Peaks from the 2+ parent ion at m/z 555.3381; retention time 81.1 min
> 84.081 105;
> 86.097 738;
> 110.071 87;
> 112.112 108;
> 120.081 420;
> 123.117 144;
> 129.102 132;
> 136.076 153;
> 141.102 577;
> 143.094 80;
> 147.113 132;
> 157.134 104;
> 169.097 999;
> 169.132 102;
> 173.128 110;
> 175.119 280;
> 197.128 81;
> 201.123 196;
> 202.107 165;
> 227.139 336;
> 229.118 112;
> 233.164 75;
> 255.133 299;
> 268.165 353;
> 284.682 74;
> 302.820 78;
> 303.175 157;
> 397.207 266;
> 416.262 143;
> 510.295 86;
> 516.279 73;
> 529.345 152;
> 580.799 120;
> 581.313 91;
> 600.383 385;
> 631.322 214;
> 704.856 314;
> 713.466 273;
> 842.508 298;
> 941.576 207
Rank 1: (+26)-AAVELALLGAR
Conf.: 85%
Mods: an acetaldehyde adduct on the N-terminus; Calculated mass: 1108.6604 Da; Mass error: +1.1 ppm; Intensity explained: 59%; Bonds covered: 8 of 10; Measured neutral mass: 1108.662 Da; Residues whose order the peaks leave open: A1-A2, G9-A10
Peak annotations: 86.10 imm(L/I); 141.10 a2; 169.10 b2; 175.12 y1; 201.12 int VE-CO; 229.12 int VE; 268.17 b3; 303.18 y3; 397.21 b4; 416.26 y4; 510.30 b5; 529.35 y5; 600.38 y6; 713.47 y7; 842.51 y8; 941.58 y9

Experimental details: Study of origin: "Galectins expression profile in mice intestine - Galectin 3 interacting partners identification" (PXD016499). The analysed material came from Mus musculus. Conditions of this sample: strain: C57BL/6; material: jejunum enterocytes. Digest: trypsin. Dissociation method: HCD.